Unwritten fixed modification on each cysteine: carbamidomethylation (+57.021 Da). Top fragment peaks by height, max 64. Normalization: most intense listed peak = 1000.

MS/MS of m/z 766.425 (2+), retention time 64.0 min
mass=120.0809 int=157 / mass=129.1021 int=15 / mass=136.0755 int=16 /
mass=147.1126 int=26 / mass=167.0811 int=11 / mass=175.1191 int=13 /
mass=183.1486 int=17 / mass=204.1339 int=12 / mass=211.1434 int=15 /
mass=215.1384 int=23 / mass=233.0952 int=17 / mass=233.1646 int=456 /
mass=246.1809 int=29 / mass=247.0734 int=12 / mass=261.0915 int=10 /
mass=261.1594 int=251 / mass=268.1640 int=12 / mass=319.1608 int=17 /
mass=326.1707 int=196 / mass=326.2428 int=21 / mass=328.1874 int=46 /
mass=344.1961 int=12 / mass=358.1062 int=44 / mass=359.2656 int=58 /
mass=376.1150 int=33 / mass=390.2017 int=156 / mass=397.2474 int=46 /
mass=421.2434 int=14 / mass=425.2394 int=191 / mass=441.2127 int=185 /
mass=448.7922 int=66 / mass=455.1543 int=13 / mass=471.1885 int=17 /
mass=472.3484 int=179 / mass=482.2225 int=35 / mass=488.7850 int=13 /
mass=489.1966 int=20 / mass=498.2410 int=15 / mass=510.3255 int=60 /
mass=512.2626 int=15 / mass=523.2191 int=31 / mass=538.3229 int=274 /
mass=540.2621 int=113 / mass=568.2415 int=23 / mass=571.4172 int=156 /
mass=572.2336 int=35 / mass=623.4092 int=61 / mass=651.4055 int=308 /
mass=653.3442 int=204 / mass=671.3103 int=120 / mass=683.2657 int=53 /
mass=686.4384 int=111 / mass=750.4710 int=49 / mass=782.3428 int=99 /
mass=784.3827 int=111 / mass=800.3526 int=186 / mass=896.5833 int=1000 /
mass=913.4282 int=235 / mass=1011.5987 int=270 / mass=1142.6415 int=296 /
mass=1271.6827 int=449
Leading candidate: FLEMDPLDVLLVK
Reliability: almost certain
Modifications: none; Elemental formula: C72H118N14O20S; Monoisotopic mass: 1530.8368 Da; Explained intensity: 72%; Cleavages seen: 10 of 12; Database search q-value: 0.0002; Source protein: RRM domain-containing protein (PPAR00522_LOCUS14983, A0A7S0V9I8)
Interpreted peaks:
  120.08 F immonium
  129.10 y1-H2O
  147.11 y1
  183.15 int(PL-CO)
  211.14 int(PL)
  233.10 int(EM-CO)
  233.16 a2
  246.18 y2
  247.07 int(MD)
  261.09 int(EM)
  261.16 b2
  326.17 int(DPL)
  326.24 int(VLL)
  328.19 int(LDV)
  358.11 int(EMD-H2O)
  359.27 y3
  376.12 int(EMD)
  390.20 b3
  425.24 int(PLDV)
  448.79 y8++
  472.35 y4
  538.32 int(PLDVL)
  571.42 y5
  651.41 int(PLDVLL)
  686.44 y6
  896.58 y8
  1011.60 y9
  1142.64 y10
  1271.68 y11

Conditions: The origin of the sample is Polytomella sp. SAG 198.80. Conditions of this sample: strain: SAG 198.80; material: cells; medium: HBP medium with butyrate (1 gC/L); time: exponential growth phase. Proteins were proteolysed with trypsin. Mass spectrometer: Q Exactive HF.